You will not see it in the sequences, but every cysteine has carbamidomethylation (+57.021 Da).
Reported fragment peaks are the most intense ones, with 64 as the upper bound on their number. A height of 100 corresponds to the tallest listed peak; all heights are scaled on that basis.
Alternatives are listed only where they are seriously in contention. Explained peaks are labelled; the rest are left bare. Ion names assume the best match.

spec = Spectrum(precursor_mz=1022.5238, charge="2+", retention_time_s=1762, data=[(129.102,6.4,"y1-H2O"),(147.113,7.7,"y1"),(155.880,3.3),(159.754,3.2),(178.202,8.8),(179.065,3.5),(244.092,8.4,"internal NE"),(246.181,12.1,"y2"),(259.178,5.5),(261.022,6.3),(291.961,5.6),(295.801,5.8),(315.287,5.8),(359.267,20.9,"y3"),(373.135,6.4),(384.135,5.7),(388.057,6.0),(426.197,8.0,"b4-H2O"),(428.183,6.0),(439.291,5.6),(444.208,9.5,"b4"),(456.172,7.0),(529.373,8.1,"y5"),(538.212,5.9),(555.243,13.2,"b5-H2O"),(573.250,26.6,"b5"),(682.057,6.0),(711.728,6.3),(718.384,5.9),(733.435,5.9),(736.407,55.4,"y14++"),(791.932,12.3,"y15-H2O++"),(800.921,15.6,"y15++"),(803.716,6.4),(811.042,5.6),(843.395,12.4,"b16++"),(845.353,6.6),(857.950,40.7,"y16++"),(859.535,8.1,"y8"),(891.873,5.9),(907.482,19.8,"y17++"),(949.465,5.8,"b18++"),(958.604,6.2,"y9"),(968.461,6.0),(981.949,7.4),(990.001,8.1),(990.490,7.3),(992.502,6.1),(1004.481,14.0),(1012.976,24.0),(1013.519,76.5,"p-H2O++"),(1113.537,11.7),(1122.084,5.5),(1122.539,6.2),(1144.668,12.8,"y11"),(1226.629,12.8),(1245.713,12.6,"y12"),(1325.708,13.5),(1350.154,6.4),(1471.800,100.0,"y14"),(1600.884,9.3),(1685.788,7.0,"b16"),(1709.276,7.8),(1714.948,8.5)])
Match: ETVNEPETGEVSKDAVIVK
Assignment confidence: 99%
Mods: none
Calculated mass: 2043.0372 Da
Error: -2.0 ppm
Intensity explained: 63%
Measured neutral mass: 2043.033 Da
Residues the ladder does not order: E1-T2, P6-E7, G9-E10, S12-D14, A15-V16

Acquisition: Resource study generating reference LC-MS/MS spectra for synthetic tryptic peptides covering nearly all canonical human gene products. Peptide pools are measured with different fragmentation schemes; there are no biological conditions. Conditions of this sample: run type: standard. Peptide fragmentation: HCD. Sample: chemically synthesised peptides.